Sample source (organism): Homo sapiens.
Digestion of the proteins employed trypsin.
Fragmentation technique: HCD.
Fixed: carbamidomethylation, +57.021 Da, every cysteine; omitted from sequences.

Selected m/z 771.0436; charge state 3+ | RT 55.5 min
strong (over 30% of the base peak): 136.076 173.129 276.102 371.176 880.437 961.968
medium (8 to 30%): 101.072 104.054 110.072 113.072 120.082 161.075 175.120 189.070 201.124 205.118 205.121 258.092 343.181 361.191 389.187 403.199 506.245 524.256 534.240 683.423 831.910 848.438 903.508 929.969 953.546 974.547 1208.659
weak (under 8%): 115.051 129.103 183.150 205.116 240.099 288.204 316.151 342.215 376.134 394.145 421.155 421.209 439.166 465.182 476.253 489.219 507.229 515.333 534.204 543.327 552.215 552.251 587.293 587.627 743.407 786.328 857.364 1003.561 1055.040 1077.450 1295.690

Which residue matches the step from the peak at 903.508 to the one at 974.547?
With a residue mass of 71.037, alanine (A) matches the gap of 71.039.

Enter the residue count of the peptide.
Length: 22 residues.

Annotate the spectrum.
  175.120 y1 +R
  288.204 y2 +L
  515.333 y5 +GGL
  683.423 y7 +PA
  342.215 y7(2+)
  903.508 y9 +GY
  974.547 y10 +A
  1208.659 y12 +PH
  1295.690 y13 +S
  831.910 y16(2+) +GYM(+15.99)
  880.437 y17(2+) +P
  961.968 y18(2+) +Y
  189.070 b2 +GM
  276.102 b3 +S
  389.187 b4 +I
  552.251 b5 +Y
  848.438 y17-64(2+)
  929.969 y18-64(2+)
  258.092 b3-18
  371.176 b4-18
  534.240 b5-18
  161.075 a2
  361.191 a4
  524.256 a5
  115.051 GG internal
  173.129 SI-28 internal
  201.124 SI internal
  465.182 PGYM(+15.99) internal
  552.215 PGYM(+15.99)S internal
  104.054 imm M
  110.072 imm H
  136.076 imm Y

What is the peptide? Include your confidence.
- GMSIYPGYM(+15.99)SPHAGYPAGGLLR, 0.99

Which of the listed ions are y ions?
y1, y2, y5, y7, y9, y10, y12, y13, y16, y17 and y18.

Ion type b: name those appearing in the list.
b2, b3, b4 and b5.

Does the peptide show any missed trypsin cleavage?
No missed sites.

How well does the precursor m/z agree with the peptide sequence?
The calculated m/z equals 771.0381; accordingly, the error equals +7.1 ppm.